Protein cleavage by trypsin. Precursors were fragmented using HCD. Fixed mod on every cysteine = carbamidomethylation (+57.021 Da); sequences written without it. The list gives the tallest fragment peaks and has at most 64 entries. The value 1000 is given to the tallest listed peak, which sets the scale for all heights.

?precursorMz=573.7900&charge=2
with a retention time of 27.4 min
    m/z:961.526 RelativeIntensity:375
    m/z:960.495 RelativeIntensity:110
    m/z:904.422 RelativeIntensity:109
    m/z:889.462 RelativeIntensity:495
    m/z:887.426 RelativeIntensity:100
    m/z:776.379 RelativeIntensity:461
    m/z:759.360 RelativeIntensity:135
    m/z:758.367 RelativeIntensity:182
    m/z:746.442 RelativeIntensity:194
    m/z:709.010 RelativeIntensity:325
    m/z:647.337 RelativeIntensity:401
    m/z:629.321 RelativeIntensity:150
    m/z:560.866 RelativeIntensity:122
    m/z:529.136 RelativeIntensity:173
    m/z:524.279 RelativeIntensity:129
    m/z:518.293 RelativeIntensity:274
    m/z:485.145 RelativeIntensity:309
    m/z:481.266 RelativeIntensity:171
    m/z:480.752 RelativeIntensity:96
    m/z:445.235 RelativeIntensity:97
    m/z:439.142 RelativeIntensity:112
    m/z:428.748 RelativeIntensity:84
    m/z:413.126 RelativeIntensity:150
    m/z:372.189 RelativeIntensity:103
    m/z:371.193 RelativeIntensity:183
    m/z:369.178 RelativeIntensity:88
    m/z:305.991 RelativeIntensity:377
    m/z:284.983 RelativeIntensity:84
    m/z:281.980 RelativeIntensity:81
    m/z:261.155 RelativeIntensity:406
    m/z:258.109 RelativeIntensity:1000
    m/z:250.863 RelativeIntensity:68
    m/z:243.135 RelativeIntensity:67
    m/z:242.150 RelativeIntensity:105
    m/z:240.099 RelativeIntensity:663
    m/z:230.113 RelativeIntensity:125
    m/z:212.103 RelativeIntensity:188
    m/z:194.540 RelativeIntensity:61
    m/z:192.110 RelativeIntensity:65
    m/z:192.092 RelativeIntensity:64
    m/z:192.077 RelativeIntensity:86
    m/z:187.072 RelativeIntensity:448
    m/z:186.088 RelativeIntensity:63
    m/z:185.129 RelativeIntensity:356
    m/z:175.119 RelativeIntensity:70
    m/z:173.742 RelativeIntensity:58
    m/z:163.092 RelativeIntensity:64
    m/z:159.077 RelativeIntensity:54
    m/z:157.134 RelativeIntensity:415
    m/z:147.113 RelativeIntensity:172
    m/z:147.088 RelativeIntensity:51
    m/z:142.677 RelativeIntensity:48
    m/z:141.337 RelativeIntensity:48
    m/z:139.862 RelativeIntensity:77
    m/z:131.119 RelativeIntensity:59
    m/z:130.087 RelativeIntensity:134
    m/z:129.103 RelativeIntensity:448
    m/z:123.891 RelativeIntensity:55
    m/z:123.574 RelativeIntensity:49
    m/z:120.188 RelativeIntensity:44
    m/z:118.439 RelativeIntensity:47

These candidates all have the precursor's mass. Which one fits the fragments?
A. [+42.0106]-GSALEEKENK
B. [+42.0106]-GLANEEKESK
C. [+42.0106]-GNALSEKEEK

A ([+42.0106]-GSALEEKENK).

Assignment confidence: probable, 90%
Fragment annotation: y1-H2O 129.103, y1-NH3 130.087, y1 147.113, int(AL-CO) 157.134, a2 159.077, int(AL) 185.129, b2 187.072, a3 230.113, b3-H2O 240.099, int(LE) 243.135, b3 258.109, y2 261.155, b4 371.193, y3-H2O 372.189, y7^2 445.235, y8^2 480.752, y4 518.293, y5-H2O 629.321, y5 647.337, y6-H2O 758.367, y6-NH3 759.360, y6 776.379, y7 889.462, y8 960.495